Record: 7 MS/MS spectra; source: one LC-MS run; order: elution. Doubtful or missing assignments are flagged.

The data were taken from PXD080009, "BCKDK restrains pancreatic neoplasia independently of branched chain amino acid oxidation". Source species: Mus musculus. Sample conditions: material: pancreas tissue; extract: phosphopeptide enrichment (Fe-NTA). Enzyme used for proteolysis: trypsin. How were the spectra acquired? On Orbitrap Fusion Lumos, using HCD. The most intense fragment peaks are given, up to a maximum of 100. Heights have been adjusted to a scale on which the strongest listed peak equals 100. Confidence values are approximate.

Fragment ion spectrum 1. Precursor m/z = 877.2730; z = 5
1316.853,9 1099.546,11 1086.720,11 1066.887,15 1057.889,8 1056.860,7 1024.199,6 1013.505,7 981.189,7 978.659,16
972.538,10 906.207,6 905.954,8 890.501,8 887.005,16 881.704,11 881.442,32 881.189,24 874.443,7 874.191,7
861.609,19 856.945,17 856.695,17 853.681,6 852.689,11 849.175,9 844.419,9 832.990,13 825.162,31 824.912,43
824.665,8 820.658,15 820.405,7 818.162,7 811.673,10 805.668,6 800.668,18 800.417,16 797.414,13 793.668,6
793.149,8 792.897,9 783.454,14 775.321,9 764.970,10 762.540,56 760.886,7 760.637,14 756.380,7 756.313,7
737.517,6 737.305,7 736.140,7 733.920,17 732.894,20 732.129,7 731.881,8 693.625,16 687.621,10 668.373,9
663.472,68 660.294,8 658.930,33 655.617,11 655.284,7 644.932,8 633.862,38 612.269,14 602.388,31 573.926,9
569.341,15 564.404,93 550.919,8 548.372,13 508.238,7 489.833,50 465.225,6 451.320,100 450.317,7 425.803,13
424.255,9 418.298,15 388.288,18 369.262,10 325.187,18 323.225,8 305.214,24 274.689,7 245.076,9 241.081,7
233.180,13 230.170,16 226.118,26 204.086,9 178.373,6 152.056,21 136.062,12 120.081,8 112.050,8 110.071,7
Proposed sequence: [TMTpro]-K[TMTpro]IQPQLPDEDGNHS[Phospho]DK[TMTpro]EDEQPQVVVLK[TMTpro] (99%)
Interpreted peaks: [(451.320, "y1 +K[TMTpro]"), (564.404, "y2 +L"), (663.472, "y3 +V"), (762.540, "y4 +V"), (861.609, "y5 +V"), (1086.720, "y7 +PQ"), (737.517, "b1 +[TMTpro]-K[TMTpro]"), (369.262, "b1^2"), (425.803, "b2^2 +I"), (978.659, "b3 +Q"), (489.833, "b3^2"), (602.388, "b5^2 +PQ"), (1316.853, "b6 +L"), (658.930, "b6^2"), (764.970, "b8^2 +PD"), (887.005, "b10^2 +ED"), (972.538, "b12^2 +GN"), (1056.860, "b19^3"), (1099.546, "b20^3 +Q"), (325.187, "int(PQV)"), (424.255, "int(PQVV)"), (110.071, "imm(H)"), (305.214, "whole tag")]

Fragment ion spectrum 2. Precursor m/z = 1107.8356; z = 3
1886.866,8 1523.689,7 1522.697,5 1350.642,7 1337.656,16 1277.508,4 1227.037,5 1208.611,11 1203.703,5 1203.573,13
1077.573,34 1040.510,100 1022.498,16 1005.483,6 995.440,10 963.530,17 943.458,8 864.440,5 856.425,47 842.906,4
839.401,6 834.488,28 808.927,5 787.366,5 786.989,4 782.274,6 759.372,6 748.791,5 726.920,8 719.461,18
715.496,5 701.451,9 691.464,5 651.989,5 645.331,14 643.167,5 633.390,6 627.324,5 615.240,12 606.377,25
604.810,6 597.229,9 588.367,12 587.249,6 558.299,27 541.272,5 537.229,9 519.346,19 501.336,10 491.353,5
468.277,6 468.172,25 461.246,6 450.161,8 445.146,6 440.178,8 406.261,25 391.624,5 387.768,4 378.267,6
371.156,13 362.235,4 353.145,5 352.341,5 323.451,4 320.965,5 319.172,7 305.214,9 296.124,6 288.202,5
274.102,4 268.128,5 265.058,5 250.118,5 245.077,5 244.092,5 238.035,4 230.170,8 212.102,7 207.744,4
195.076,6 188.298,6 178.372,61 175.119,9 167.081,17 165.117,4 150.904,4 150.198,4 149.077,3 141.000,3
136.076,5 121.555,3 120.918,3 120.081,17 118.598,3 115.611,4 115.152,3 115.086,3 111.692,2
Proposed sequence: [TMTpro]-TISIDENMEPS[Phospho]PTGDFYPSPNSPAAGSR (85%) / [TMTpro]-TISIDENMEPSPT[Phospho]GDFYPSPNSPAAGSR (10%)
Positional isomers that this scan does not fully resolve.
Interpreted peaks, assuming the first: [(175.119, "y1 +R"), (319.172, "y3 +GS"), (461.246, "y5 +AA"), (558.299, "y6 +P"), (645.331, "y7 +S"), (759.372, "y8 +N"), (856.425, "y9 +P"), (943.458, "y10 +S"), (1040.510, "y11 +P"), (1203.573, "y12 +Y"), (1350.642, "y13 +F"), (1522.697, "y15 +GD"), (406.261, "b1 +[TMTpro]-T"), (519.346, "b2 +I"), (606.377, "b3 +S"), (719.461, "b4 +I"), (834.488, "b5 +D"), (963.530, "b6 +E"), (1077.573, "b7 +N"), (1208.611, "b8 +M"), (1337.656, "b9 +E"), (541.272, "y6-17"), (627.324, "y7-18"), (839.401, "y9-17"), (1022.498, "y11-18"), (1886.866, "y19-98"), (501.336, "b2-18"), (588.367, "b3-18"), (701.451, "b4-18"), (378.267, "a1"), (491.353, "a2"), (691.464, "a4"), (212.102, "int(PN)"), (244.092, "int(EN)"), (245.077, "int(DE)"), (265.058, "int(PS[Phospho])"), (274.102, "int(TGD)"), (371.156, "int(PTGD)"), (120.081, "imm(F)"), (136.076, "imm(Y)"), (305.214, "whole tag"), (1523.689, "y15 M+1")]

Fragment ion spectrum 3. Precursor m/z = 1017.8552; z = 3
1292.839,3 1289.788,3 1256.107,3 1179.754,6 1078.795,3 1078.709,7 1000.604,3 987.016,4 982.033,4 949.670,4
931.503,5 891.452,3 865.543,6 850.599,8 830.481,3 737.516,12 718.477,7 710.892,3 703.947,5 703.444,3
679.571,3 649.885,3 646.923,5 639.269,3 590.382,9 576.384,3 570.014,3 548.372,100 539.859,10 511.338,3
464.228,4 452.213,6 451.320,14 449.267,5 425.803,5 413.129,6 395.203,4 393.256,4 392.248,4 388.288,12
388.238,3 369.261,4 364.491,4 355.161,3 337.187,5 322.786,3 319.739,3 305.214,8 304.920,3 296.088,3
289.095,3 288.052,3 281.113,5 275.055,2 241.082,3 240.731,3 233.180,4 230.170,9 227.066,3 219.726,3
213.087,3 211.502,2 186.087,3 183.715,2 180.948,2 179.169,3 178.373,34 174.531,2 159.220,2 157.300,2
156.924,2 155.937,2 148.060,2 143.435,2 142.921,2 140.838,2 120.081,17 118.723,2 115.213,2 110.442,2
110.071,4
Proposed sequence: [TMTpro]-K[TMTpro]IVETINSDS[Phospho]DS[Phospho]EFGIPK[TMTpro] (45%) / [TMTpro]-K[TMTpro]IVETINS[Phospho]DS[Phospho]DSEFGIPK[TMTpro] (30%) / [TMTpro]-K[TMTpro]IVETINS[Phospho]DSDS[Phospho]EFGIPK[TMTpro] (20%)
Positional isomers that this scan does not fully resolve.
Interpreted peaks, assuming the first: [(451.320, "y1 +K[TMTpro]"), (548.372, "y2 +P"), (718.477, "y4 +GI"), (865.543, "y5 +F"), (737.516, "b1 +[TMTpro]-K[TMTpro]"), (369.261, "b1^2"), (850.599, "b2 +I"), (425.803, "b2^2"), (949.670, "b3 +V"), (1078.709, "b4 +E"), (539.859, "b4^2"), (1179.754, "b5 +T"), (590.382, "b5^2"), (1292.839, "b6 +I"), (646.923, "b6^2"), (703.947, "b7^2 +N"), (120.081, "imm(F)"), (305.214, "whole tag")]

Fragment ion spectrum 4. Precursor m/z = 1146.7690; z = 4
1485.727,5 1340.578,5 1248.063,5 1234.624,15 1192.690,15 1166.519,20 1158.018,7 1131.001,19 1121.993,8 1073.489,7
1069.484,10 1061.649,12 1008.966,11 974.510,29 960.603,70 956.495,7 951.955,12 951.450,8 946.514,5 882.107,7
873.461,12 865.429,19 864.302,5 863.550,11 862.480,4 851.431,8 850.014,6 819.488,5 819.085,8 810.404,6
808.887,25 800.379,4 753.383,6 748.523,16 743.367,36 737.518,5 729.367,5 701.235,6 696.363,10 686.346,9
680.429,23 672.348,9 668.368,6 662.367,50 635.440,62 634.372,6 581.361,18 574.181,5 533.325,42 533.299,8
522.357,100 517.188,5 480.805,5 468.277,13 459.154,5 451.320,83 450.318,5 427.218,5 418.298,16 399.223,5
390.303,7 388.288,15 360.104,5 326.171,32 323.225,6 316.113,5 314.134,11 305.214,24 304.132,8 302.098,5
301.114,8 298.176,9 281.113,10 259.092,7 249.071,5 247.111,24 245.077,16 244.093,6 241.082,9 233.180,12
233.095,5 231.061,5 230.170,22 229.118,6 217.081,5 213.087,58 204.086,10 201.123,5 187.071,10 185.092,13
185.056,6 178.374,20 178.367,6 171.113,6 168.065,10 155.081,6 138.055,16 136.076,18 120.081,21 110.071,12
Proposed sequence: [TMTpro]-IDEPNTPYHNMIGDDEDAYSDS[Phospho]EGNEVMTPDILAK[TMTpro] (50%) / [TMTpro]-IDEPNTPYHNMIGDDEDAYS[Phospho]DSEGNEVMTPDILAK[TMTpro] (30%) / [TMTpro]-IDEPNTPYHNMIGDDEDAY[Phospho]SDSEGNEVMTPDILAK[TMTpro] (15%)
Positional isomers that this scan does not fully resolve.
Interpreted peaks, assuming the first: [(451.320, "y1 +K[TMTpro]"), (522.357, "y2 +A"), (635.440, "y3 +L"), (748.523, "y4 +I"), (863.550, "y5 +D"), (960.603, "y6 +P"), (480.805, "y6^2"), (1061.649, "y7 +T"), (1192.690, "y8 +M"), (418.298, "b1 +[TMTpro]-I"), (533.325, "b2 +D"), (662.367, "b3 +E"), (873.461, "b5 +PN"), (974.510, "b6 +T"), (1234.624, "b8 +PY"), (686.346, "b9^2 +H"), (1485.727, "b10 +N"), (743.367, "b10^2"), (808.887, "b11^2 +M"), (865.429, "b12^2 +I"), (951.450, "b14^2 +GD"), (1008.966, "b15^2 +D"), (1073.489, "b16^2 +E"), (1131.001, "b17^2 +D"), (1166.519, "b18^2 +A"), (956.495, "b6-18"), (800.379, "b11-17^2"), (1121.993, "b17-18^2"), (1340.578, "b21-17^2"), (390.303, "a1"), (634.372, "a3"), (946.514, "a6"), (171.113, "int(IG)"), (185.092, "int(PD-28)"), (187.071, "int(DA)"), (201.123, "int(EV-28)"), (213.087, "int(PD)"), (217.081, "int(DE-28)"), (229.118, "int(EV)"), (231.061, "int(DD)"), (233.095, "int(MT)"), (244.093, "int(NE)"), (245.077, "int(DE)"), (301.114, "int(EGN)"), (314.134, "int(TPD)"), (316.113, "int(EDA)"), (326.171, "int(PDI)"), (360.104, "int(DDE)"), (427.218, "int(TPDI)"), (110.071, "imm(H)"), (136.076, "imm(Y)"), (305.214, "whole tag"), (951.955, "b14^2 M+1")]

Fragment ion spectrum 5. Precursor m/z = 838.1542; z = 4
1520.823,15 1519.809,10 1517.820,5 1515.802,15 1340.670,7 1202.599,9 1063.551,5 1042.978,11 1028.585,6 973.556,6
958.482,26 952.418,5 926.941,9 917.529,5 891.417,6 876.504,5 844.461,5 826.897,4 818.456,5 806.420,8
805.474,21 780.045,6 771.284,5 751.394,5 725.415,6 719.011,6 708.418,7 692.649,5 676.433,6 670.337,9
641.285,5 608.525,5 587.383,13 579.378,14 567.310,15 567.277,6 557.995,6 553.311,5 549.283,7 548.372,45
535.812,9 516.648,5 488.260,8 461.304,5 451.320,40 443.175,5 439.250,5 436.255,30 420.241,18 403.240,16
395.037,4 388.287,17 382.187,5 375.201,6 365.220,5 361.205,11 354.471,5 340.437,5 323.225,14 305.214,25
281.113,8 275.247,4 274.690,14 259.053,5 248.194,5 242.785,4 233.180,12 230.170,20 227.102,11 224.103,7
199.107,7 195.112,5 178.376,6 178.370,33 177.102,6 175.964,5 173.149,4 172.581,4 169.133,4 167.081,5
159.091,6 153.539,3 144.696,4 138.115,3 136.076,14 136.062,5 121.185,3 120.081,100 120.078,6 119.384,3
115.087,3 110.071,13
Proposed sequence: [TMTpro]-FDIYDPFHPTDEAYS[Phospho]PPPAPEQK[TMTpro] (90%) / [TMTpro]-FDIYDPFHPTDEAY[Phospho]SPPPAPEQK[TMTpro] (10%)
Positional isomers that this scan does not fully resolve.
Interpreted peaks, assuming the first: [(451.320, "y1 +K[TMTpro]"), (579.378, "y2 +Q"), (708.418, "y3 +E"), (805.474, "y4 +P"), (403.240, "y4^2"), (876.504, "y5 +A"), (973.556, "y6 +P"), (535.812, "y7^2 +P"), (567.310, "b2 +[TMTpro]-FD"), (958.482, "b5 +IYD"), (1202.599, "b7 +PF"), (670.337, "b8^2 +H"), (826.897, "b11^2 +PTD"), (891.417, "b12^2 +E"), (926.941, "b13^2 +A"), (1042.978, "b15-98^2"), (382.187, "int(PFH)"), (443.175, "int(PTDE)"), (110.071, "imm(H)"), (120.081, "imm(F)"), (136.076, "imm(Y)"), (305.214, "whole tag")]

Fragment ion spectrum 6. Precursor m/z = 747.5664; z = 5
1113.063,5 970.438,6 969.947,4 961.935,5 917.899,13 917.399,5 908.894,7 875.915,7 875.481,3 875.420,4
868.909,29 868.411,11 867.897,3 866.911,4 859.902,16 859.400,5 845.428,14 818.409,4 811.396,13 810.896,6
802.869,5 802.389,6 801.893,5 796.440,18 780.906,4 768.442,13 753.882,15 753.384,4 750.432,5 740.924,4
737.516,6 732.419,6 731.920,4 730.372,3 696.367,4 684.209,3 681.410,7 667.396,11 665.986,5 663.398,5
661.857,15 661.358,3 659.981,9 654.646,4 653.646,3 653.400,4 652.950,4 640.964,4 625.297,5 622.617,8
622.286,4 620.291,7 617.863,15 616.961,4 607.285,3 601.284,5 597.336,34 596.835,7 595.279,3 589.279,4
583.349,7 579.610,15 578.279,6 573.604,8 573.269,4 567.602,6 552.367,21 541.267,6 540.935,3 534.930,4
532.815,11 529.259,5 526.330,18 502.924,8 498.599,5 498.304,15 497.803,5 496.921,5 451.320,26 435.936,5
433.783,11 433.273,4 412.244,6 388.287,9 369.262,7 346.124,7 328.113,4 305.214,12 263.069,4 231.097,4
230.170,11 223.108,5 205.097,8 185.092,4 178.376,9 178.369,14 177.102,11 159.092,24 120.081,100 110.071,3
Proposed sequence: [TMTpro]-GAWK[TMTpro]NS[Phospho]VEEWTTEDWTEDLSETK[TMTpro] (99%)
Interpreted peaks: [(451.320, "y1 +K[TMTpro]"), (552.367, "y2 +T"), (681.410, "y3 +E"), (768.442, "y4 +S"), (433.273, "b2 +[TMTpro]-GA"), (526.330, "b4^2 +WK[TMTpro]"), (583.349, "b5^2 +N"), (780.906, "b8^2 +S[Phospho]VE"), (845.428, "b9^2 +E"), (663.398, "y3-18"), (750.432, "y4-18"), (617.863, "b6-98^2"), (667.396, "b7-98^2"), (731.920, "b8-98^2"), (796.440, "b9-98^2"), (328.113, "int(TED-18)"), (346.124, "int(TED)"), (159.092, "imm(W)"), (305.214, "whole tag"), (732.419, "b8-98^2 M+1")]

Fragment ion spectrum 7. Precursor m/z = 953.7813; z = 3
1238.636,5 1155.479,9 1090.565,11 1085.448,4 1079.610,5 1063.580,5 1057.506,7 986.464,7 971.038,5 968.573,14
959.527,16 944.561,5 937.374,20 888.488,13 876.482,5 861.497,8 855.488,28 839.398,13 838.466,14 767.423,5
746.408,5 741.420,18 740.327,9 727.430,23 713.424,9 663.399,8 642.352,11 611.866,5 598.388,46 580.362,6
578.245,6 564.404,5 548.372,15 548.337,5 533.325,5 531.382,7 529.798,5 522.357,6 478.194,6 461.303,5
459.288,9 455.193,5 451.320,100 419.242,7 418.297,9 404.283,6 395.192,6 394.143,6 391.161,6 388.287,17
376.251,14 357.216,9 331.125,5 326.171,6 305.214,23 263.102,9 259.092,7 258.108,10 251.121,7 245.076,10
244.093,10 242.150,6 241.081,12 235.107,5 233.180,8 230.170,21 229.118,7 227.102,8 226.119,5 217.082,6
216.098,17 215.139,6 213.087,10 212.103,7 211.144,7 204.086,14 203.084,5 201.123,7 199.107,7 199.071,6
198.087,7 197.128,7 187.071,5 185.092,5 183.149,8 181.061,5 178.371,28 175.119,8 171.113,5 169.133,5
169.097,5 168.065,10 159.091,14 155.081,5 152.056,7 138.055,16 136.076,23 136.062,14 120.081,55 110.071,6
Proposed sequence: [TMTpro]-AT[Phospho]S[Phospho]NVFAMFDQSQIQEFK[TMTpro] (99%)
Interpreted peaks: [(451.320, "y1 +K[TMTpro]"), (598.388, "y2 +F"), (727.430, "y3 +E"), (855.488, "y4 +Q"), (968.573, "y5 +I"), (376.251, "b1 +[TMTpro]-A"), (937.374, "b5"), (1155.479, "b7 +FA"), (838.466, "y4-17"), (419.242, "y4-18^2"), (1079.610, "y6-17"), (459.288, "b2-98"), (740.327, "b4-98"), (839.398, "b5-98"), (986.464, "b6-98"), (1057.506, "b7-98"), (331.125, "int(DQS)"), (391.161, "int(FDQ)"), (394.143, "int(MFD)"), (478.194, "int(FDQS)"), (120.081, "imm(F)"), (305.214, "whole tag")]